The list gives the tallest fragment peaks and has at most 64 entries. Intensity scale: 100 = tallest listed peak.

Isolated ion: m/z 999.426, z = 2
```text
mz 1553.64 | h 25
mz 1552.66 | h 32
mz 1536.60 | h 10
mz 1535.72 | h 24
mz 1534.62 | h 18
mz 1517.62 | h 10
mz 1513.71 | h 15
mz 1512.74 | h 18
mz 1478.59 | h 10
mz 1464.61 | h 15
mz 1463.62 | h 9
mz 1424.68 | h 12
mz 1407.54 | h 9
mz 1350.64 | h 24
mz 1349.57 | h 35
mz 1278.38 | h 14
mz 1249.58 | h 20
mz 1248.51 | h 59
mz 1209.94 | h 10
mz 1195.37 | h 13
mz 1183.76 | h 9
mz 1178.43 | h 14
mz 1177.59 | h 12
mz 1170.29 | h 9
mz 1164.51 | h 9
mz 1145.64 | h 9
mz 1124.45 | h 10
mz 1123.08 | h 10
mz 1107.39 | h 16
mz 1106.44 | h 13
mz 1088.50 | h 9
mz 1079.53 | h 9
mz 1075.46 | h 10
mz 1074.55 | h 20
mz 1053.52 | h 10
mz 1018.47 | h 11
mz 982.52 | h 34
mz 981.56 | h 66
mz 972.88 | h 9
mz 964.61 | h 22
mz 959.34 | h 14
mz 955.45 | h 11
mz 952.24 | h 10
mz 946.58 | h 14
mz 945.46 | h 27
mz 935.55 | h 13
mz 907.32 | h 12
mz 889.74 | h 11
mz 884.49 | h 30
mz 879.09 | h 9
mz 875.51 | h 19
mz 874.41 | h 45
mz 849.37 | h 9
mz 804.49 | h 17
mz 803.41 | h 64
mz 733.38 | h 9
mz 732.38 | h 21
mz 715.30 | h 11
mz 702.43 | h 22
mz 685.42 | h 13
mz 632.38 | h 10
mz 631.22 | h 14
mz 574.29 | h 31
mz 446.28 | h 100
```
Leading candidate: ENGGQYTC(pam)EAATQGAPSDK (confidence 0.75)
Precursor neutral mass: 1996.837 Da
Peak identities:
446.28	y4+
574.29	y6+ +GA
702.43	y7+ +Q
803.41	y8+ +T
874.41	y9+ +A
945.46	y10+ +A
1074.55	y11+ +E
1248.51	y12+ +C(pam)
1349.57	y13+ +T
1512.74	y14+ +Y
849.37	y16++ +GQ
1053.52	b9+
1124.45	b10+ +A
1195.37	b11+ +A
1424.68	b13+ +TQ
1552.66	b15+ +GA
631.22	b6-H2O+
732.38	b7-H2O+
907.32	b8-NH3+
1106.44	b10-H2O+
1107.39	b10-NH3+
1178.43	b11-NH3+
1407.54	b13-NH3+
1463.62	b14-H2O+
1464.61	b14-NH3+
1534.62	b15-H2O+
1535.72	b15-NH3+
804.49	y8+ M+1
875.51	y9+ M+1
946.58	y10+ M+1
1075.46	y11+ M+1
1249.58	y12+ M+1
1350.64	y13+ M+1
1513.71	y14+ M+1
1536.60	b15-NH3+ M+1
1553.64	b15+ M+1

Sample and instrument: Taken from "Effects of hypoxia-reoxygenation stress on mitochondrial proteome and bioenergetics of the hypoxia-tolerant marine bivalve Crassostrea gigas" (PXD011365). Taxonomy: Magallana gigas. Recorded for this sample: material: gill mitochondria; extract: phosphoprotein-enriched mitochondrial proteins. The proteins underwent trypsin digestion. Fragmentation by CID. MS2 resolution: low (0.5 m/z tolerance).